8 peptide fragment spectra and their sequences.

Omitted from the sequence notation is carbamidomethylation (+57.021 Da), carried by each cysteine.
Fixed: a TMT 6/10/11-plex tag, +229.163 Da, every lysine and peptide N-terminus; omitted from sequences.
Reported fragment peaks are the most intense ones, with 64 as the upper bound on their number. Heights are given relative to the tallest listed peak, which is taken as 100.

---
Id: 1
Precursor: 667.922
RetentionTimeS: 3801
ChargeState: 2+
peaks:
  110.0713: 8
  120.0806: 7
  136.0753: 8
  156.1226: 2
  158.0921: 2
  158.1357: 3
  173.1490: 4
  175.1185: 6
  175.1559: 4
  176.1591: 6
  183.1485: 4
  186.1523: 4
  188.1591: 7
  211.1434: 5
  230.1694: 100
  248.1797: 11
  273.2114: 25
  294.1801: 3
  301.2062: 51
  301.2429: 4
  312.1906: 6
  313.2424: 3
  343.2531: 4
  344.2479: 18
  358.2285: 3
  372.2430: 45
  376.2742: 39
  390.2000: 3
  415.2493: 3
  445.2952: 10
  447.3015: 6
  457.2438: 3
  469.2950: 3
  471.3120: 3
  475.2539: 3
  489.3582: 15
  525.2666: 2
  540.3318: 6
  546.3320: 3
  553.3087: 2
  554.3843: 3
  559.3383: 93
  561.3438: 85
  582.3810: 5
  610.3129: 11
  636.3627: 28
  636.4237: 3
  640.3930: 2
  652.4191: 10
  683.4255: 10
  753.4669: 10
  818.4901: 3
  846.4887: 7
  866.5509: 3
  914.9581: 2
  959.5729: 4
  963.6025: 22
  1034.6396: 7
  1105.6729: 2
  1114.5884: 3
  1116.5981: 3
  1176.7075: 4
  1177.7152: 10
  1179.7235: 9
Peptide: AAPLTYIK
Match confidence: near certain, 99%
Chemical formula: C58[13C]8H109N11[15N]2O15 | Matched intensity: 51% | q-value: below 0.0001
Matched peaks: {"imm. Y": 136.0753, "whole tag": 230.1694, "a1": 273.2114, "PLT-H2O internal": 294.1801, "b1": 301.2062, "PLT internal": 312.1906, "a2": 344.2479, "b2": 372.2430, "y1": 376.2742, "b3": 469.2950, "PLTY internal": 475.2539, "y2": 489.3582, "a4": 554.3843, "b4": 582.3810, "y3": 652.4191, "b5": 683.4255, "y4": 753.4669, "a6": 818.4901, "b6": 846.4887, "y5": 866.5509, "b7": 959.5729, "y6": 963.6025, "y7": 1034.6396}

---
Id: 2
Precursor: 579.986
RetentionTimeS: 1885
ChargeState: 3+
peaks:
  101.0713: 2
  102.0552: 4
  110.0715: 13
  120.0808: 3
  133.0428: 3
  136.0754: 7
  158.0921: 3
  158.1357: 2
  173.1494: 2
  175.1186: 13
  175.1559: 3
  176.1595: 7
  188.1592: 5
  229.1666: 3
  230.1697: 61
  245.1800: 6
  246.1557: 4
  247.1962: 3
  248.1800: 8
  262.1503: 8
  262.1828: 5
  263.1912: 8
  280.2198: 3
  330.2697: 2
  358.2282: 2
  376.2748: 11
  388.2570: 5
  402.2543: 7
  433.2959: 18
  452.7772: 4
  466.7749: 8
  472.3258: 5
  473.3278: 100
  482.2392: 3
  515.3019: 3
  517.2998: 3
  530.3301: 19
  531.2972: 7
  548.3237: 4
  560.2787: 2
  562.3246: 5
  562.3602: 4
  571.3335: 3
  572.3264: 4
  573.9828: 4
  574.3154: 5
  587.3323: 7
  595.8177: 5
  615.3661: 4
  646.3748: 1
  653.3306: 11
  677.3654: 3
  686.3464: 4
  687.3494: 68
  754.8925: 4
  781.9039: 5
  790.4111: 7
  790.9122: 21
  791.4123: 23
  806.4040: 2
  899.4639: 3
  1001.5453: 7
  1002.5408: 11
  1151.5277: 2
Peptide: KSEEEEDGK
Match confidence: very likely, 90%
Chemical formula: C65[13C]12H127N14[15N]3O27 | Matched intensity: 26% | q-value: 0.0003
Matched peaks: {"imm. E": 102.0552, "whole tag": 230.1697, "y1": 376.2748, "b3 2+": 402.2543, "y2": 433.2959, "b4 2+": 466.7749, "b5 2+": 531.2972, "y3": 548.3237, "p-H2O 3+": 573.9828, "p-NH3 3+": 574.3154, "b6 2+": 595.8177, "b7 2+": 653.3306, "y4": 677.3654, "y5": 806.4040, "y8": 1151.5277}

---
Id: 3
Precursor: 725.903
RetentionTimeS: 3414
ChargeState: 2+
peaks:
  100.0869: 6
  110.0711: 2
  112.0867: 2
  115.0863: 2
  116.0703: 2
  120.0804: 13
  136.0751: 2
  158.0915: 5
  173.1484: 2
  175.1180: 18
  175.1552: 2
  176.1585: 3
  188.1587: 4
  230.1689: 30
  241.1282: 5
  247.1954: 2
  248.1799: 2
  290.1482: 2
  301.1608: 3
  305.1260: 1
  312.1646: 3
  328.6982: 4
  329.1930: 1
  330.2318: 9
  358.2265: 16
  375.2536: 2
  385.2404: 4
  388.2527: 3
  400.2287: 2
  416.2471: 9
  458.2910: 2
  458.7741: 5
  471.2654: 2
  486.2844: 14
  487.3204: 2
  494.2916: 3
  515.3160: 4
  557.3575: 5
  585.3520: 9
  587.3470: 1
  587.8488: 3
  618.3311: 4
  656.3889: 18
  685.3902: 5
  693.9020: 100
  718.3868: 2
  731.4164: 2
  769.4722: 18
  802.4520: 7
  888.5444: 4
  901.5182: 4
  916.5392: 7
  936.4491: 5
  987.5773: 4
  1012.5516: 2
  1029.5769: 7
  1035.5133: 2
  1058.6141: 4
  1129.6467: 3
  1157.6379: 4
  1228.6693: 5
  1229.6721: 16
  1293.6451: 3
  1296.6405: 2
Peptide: QQVALFAAAM[Oxidation]R
Match confidence: near certain, 99%
Chemical formula: C61[13C]4H108N17[15N]O17S | Matched intensity: 71% | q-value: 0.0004
Matched peaks: {"imm. R-NH3": 112.0867, "imm. F": 120.0804, "y1-NH3": 158.0915, "y1": 175.1180, "whole tag": 230.1689, "FAA internal": 290.1482, "y2-NH3": 305.1260, "y3-CH4SO": 329.1930, "a1": 330.2318, "b1": 358.2265, "y4-CH4SO": 400.2287, "a2": 458.2910, "y5-CH4SO": 471.2654, "b2": 486.2844, "a3": 557.3575, "b3": 585.3520, "y6-CH4SO": 618.3311, "b4": 656.3889, "p-CH4SO 2+": 693.9020, "y7-CH4SO": 731.4164, "b5": 769.4722, "y8-CH4SO": 802.4520, "a6": 888.5444, "y9-CH4SO": 901.5182, "b6": 916.5392, "b7": 987.5773, "y10-CH4SO": 1029.5769, "b8": 1058.6141, "b9": 1129.6467}

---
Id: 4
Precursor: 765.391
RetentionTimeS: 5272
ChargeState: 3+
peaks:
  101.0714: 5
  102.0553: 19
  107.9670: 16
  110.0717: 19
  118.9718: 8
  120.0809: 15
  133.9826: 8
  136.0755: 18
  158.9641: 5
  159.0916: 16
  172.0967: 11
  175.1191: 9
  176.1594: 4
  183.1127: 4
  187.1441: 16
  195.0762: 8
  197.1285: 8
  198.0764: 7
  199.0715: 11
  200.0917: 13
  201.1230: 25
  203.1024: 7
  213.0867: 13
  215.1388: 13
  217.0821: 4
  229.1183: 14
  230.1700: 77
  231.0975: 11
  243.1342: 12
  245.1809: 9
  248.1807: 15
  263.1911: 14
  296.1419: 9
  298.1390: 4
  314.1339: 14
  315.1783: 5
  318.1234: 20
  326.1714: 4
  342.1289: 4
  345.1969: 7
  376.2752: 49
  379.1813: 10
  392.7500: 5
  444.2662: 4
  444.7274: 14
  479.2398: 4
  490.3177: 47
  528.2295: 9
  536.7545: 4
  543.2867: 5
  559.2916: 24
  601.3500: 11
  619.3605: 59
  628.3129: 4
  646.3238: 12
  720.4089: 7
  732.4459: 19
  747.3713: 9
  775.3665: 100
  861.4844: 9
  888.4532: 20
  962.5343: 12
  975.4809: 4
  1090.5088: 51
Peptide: DVDSEISDLETEIENK
Match confidence: near certain, 99%
Chemical formula: C91[13C]8H162N20[15N]2O39 | Matched intensity: 66% | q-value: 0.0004
Matched peaks: {"imm. E": 102.0553, "IS-H2O internal": 183.1127, "SE-H2O internal": 199.0715, "IS internal": 201.1230, "ET-CO internal": 203.1024, "ET-H2O internal": 213.0867, "EI-CO internal": 215.1388, "SE internal": 217.0821, "DL internal": 229.1183, "whole tag": 230.1700, "ET internal": 231.0975, "EI internal": 243.1342, "b1": 345.1969, "y1": 376.2752, "b2": 444.2662, "y2": 490.3177, "b3": 559.2916, "y3-H2O": 601.3500, "y3": 619.3605, "b4-H2O": 628.3129, "b4": 646.3238, "y4": 732.4459, "a5": 747.3713, "b5": 775.3665, "y5": 861.4844, "b6": 888.4532, "y6": 962.5343, "b7": 975.4809, "b8": 1090.5088}

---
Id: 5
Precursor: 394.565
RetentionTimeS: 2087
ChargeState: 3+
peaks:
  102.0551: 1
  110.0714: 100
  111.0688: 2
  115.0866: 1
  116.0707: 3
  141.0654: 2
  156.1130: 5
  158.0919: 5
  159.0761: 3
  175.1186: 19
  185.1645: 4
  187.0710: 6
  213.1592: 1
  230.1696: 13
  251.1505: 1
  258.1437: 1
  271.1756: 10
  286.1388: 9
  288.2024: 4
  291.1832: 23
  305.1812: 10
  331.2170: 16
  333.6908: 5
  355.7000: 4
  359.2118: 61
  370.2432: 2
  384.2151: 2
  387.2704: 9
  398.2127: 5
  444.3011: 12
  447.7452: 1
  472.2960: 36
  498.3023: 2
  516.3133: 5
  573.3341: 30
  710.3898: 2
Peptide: ELHGEVIR
Match confidence: near certain, 99%
Chemical formula: C49[13C]4H89N14[15N]O15 | Matched intensity: 91% | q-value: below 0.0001
Matched peaks: {"imm. E": 102.0551, "imm. H": 110.0714, "y1-NH3": 158.0919, "GE-CO internal": 159.0761, "y1": 175.1186, "VI-CO internal": 185.1645, "GE internal": 187.0710, "VI internal": 213.1592, "whole tag": 230.1696, "LH internal": 251.1505, "y2-NH3": 271.1756, "GEV internal": 286.1388, "y2": 288.2024, "b3 2+": 305.1812, "a1": 331.2170, "b4 2+": 333.6908, "y6 2+": 355.7000, "b1": 359.2118, "y3-NH3": 370.2432, "y3": 387.2704, "b5 2+": 398.2127, "a2": 444.3011, "b6 2+": 447.7452, "b2": 472.2960, "y4-H2O": 498.3023, "y4": 516.3133, "y5": 573.3341, "y6": 710.3898}

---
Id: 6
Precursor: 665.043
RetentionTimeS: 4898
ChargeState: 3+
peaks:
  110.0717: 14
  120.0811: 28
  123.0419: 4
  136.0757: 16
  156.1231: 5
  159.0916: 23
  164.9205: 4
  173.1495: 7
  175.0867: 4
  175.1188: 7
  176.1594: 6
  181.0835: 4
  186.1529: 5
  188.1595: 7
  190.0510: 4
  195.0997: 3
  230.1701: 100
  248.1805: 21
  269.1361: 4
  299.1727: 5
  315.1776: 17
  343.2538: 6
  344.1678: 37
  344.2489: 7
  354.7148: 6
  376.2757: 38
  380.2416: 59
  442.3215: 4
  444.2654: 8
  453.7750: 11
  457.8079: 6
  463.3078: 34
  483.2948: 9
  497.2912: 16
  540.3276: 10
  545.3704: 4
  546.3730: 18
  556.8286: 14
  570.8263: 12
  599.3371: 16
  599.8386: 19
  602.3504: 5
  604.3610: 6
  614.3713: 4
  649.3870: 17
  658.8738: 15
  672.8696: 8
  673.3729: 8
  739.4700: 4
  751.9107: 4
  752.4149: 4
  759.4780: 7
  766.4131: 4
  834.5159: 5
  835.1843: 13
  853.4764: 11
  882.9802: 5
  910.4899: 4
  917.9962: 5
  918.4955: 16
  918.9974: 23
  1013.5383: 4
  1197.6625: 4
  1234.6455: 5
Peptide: GKDFSFGFWSK
Match confidence: near certain, 99%
Chemical formula: C88[13C]12H144N17[15N]3O22 | Matched intensity: 52% | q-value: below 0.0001
Matched peaks: {"imm. F": 120.0811, "imm. W": 159.0916, "whole tag": 230.1701, "y1": 376.2757, "b3 2+": 380.2416, "b4 2+": 453.7750, "y2": 463.3078, "b5 2+": 497.2912, "b6 2+": 570.8263, "b7 2+": 599.3371, "b7 2+ isotope": 599.8386, "y3": 649.3870, "b8 2+": 672.8696, "b8 2+ isotope": 673.3729, "b3": 759.4780, "y5": 853.4764, "b7": 1197.6625, "y8": 1234.6455}

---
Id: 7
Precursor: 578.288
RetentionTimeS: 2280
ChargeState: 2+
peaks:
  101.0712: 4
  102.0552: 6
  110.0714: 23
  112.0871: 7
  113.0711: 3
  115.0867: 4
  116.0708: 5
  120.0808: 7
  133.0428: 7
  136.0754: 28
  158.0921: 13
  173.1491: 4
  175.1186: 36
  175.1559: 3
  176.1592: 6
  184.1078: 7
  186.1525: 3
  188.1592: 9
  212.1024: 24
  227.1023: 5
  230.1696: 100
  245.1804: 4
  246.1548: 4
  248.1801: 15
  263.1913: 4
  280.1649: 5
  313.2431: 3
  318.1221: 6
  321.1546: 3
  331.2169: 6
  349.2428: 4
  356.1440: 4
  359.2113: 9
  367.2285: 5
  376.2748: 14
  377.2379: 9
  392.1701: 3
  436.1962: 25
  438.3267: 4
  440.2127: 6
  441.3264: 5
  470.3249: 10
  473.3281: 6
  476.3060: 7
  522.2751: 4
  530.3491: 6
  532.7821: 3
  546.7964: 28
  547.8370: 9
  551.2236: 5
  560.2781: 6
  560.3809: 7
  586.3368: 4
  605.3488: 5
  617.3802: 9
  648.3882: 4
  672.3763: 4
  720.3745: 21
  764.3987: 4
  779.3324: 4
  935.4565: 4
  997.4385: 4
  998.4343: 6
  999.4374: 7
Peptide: FVEDTCR
Match confidence: very likely, 90%
Chemical formula: C46[13C]4H79N12[15N]O16S | Matched intensity: 43% | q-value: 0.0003
Matched peaks: {"imm. E": 102.0552, "imm. R-NH3": 112.0871, "imm. F": 120.0808, "imm. C(cam)": 133.0428, "y1-NH3": 158.0921, "y1": 175.1186, "whole tag": 230.1696, "y2-NH3": 318.1221, "a1": 349.2428, "b1": 377.2379, "y3": 436.1962, "b2": 476.3060, "y4": 551.2236, "b3": 605.3488, "b4": 720.3745, "y6": 779.3324}

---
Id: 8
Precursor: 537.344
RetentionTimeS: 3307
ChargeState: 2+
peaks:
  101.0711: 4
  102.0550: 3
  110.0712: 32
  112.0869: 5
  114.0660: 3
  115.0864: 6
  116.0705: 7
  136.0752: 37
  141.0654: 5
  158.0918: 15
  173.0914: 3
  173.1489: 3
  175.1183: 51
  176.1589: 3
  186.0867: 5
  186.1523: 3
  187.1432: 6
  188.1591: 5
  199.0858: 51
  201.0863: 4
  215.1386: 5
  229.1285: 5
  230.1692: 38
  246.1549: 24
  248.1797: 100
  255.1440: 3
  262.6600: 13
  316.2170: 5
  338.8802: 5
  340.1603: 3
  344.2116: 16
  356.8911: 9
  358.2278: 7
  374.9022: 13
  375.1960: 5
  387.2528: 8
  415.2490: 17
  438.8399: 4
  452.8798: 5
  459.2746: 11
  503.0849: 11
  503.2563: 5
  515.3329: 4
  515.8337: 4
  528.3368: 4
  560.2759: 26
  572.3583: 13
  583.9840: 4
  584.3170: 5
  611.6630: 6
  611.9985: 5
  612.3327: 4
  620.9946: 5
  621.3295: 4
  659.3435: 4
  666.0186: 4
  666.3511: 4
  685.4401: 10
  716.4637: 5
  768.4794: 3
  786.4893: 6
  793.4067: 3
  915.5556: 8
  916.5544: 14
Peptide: QTIITLR
Match confidence: near certain, 98%
Chemical formula: C45[13C]4H89N12[15N]O13 | Matched intensity: 24% | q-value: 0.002
Matched peaks: {"imm. Q": 101.0711, "imm. R-NH3": 112.0869, "y1-NH3": 158.0918, "y1": 175.1183, "whole tag": 230.1692, "b1": 358.2278, "b2": 459.2746, "p-H2O 2+": 528.3368, "b3": 572.3583, "b4": 685.4401, "y6": 716.4637, "b5-H2O": 768.4794, "b5": 786.4893}

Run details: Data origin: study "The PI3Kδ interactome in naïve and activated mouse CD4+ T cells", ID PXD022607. In terms of species, the sample is from Mus musculus. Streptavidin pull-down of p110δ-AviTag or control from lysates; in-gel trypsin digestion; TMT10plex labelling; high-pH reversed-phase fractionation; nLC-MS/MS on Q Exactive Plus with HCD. Sample conditions: material: CD4+ T cell blasts; extract: streptavidin affinity purification; mixed: p110δ-AviTag vs control pull-down, unstimulated vs TCR-stimulated. The proteins were cleaved with trypsin. These are HCD spectra acquired on Q Exactive Plus.